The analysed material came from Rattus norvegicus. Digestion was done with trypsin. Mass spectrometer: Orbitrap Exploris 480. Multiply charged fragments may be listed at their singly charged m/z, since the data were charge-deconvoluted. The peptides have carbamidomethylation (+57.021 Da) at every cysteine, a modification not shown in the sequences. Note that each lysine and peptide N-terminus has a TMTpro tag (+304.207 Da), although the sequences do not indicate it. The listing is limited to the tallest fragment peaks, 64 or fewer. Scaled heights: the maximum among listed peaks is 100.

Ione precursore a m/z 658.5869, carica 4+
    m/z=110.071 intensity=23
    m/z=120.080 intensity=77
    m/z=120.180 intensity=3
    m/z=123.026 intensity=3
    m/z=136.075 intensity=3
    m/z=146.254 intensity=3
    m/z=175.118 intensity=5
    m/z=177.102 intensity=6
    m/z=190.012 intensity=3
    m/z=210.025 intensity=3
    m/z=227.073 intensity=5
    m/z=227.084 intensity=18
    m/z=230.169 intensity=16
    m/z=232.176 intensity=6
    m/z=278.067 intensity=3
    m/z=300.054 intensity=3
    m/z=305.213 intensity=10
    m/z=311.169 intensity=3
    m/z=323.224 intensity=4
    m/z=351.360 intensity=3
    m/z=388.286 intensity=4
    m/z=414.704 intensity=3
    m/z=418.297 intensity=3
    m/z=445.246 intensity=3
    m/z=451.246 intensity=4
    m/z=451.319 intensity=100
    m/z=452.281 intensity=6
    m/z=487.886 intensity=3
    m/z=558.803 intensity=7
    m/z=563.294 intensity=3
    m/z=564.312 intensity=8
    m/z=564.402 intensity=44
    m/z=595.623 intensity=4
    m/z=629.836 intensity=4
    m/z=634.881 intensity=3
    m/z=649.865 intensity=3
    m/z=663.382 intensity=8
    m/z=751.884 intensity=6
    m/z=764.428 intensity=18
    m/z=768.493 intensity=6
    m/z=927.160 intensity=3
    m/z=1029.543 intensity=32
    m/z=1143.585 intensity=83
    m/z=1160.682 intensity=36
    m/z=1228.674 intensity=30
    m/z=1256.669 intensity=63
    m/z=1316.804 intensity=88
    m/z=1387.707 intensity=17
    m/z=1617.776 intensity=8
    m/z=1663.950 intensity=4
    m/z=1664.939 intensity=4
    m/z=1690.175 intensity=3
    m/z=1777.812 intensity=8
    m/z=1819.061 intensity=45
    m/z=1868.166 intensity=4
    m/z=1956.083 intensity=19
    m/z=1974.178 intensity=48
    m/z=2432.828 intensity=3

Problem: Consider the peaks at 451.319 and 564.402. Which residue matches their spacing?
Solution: Observed difference: 113.083. Matching residue: leucine or isoleucine (L/I). Residue mass: 113.084.

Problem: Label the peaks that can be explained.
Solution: H immonium at 110.071, F immonium at 120.080, intact tag at 305.213, b6++ at 451.246, y1 at 451.319, b8-H2O++ at 563.294, b3 at 564.312, y2 at 564.402, b4 at 663.382, b5 at 764.428, y4 at 768.493, b7 at 1029.543, b8 at 1143.585, a9 at 1228.674, b9 at 1256.669, b10 at 1387.707

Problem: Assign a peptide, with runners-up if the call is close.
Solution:
- GAMVTHQNIMNDCSGFIK (0.99)

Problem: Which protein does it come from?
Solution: Long-chain-fatty-acid--CoA ligase 1 (Acsl1, P18163), residues 286 to 303.